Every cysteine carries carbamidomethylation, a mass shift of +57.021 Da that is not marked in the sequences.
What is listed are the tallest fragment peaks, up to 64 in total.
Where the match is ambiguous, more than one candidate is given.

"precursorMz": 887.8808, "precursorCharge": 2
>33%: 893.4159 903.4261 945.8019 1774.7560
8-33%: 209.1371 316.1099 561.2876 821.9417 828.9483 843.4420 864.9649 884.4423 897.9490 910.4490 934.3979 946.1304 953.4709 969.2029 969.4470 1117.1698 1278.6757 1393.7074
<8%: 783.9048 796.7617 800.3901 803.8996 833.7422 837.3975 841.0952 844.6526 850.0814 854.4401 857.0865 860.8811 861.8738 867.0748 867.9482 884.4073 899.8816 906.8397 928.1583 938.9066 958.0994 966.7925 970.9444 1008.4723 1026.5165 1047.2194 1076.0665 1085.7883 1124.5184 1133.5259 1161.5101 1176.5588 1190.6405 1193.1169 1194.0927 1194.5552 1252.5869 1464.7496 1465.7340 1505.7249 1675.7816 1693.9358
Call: MYDGNAMDMLETLDR
Chance of being right: 60%
Other possibilities: another sequence or form (40%)
Fragment matches:
1176.5588,y10-H2O
1194.5552,y10
1774.7560,precursor

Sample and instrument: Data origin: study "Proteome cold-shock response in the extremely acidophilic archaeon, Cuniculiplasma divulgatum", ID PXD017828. Material from Cuniculiplasma divulgatum was analysed. Experimental condition: strain: S5 (JCM 30642T); material: cells; medium: modified DSMZ medium 88. Digest: trypsin.